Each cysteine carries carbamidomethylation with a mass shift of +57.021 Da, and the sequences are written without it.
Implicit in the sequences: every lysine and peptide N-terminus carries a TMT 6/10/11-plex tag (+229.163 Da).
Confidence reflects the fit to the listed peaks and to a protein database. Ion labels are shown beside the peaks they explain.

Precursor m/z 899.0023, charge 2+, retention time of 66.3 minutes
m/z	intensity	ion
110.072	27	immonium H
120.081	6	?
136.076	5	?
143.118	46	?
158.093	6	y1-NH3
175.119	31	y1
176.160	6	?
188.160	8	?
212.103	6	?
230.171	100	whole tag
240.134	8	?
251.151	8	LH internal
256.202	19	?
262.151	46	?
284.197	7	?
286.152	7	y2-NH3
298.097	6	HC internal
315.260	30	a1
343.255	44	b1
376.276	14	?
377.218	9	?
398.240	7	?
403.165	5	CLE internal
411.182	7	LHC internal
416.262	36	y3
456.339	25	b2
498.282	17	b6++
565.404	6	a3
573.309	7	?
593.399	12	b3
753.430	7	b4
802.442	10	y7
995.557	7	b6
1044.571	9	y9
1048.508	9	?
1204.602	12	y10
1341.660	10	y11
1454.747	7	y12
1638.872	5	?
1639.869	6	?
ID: ILHCLELASDIQR, probability 99%
Mods: only the fixed ones
Formula: C75[13C]4H134N21[15N]O23S
Error: +4.6 ppm
Share of listed intensity explained: 67%
Bond coverage: 7 of 12
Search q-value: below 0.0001
Protein: Biliverdin reductase A (Blvra, Q9CY64)
Location: 277-289
Precursor neutral mass: 1795.990 Da

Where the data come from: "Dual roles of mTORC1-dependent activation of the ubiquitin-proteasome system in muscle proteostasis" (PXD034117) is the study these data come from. Organism of origin: Mus musculus. Conditions of this sample: material: skeletal muscle. The protease used was trypsin. What were the spectra measured on? Q Exactive HF.